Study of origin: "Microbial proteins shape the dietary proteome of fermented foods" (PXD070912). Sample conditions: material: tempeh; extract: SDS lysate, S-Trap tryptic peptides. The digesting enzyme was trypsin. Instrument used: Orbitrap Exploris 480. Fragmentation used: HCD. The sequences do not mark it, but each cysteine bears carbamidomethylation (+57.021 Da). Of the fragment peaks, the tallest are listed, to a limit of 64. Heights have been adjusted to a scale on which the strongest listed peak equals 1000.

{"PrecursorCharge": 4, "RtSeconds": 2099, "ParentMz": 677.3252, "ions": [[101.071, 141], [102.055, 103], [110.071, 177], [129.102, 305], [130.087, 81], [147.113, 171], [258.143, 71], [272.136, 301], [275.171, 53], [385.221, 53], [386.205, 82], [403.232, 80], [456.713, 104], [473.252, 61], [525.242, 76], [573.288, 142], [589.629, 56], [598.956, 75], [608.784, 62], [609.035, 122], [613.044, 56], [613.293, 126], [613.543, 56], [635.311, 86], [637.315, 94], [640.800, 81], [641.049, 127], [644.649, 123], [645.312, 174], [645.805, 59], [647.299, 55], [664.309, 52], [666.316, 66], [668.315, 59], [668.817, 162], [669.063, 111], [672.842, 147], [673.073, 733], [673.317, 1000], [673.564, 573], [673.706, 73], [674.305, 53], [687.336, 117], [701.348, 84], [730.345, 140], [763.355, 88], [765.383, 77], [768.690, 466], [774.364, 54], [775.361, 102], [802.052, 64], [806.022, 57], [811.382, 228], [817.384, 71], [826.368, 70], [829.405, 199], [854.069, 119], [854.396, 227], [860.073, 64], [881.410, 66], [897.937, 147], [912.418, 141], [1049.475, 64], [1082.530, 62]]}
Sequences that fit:
* RDRDFGVVAEQQQQHHQEDQQK: firm, 99%
Error: +2.3 ppm
Matched intensity: 70%
Backbone bonds with an ion: 15 of 21
Neutral mass: 2705.272 Da
Assigned peaks: Q immonium = 101.071; E immonium = 102.055; H immonium = 110.071; y1-H2O = 129.102; y1-NH3 = 130.087; y1 = 147.113; y2-NH3 = 258.143; b2 = 272.136; y2 = 275.171; y3-H2O = 385.221; y3-NH3 = 386.205; y3 = 403.232; y7++ = 456.713; b8++ = 473.252; y8++ = 525.242; b10++ = 573.288; b15+++ = 598.956; b11++ = 637.315; b16+++ = 644.649; y5 = 647.299; parent-NH3++++ = 673.073; b5-NH3 = 673.317; b17+++ = 687.336; b12++ = 701.348; b18+++ = 730.345; b13++ = 765.383; b19+++ = 768.690; y6 = 775.361; b20+++ = 811.382; b14++ = 829.405; b21+++ = 854.069; b21+++ M+1 = 854.396; y14++ = 881.410; b15++ = 897.937; y7 = 912.418; y8 = 1049.475; y18++ = 1082.530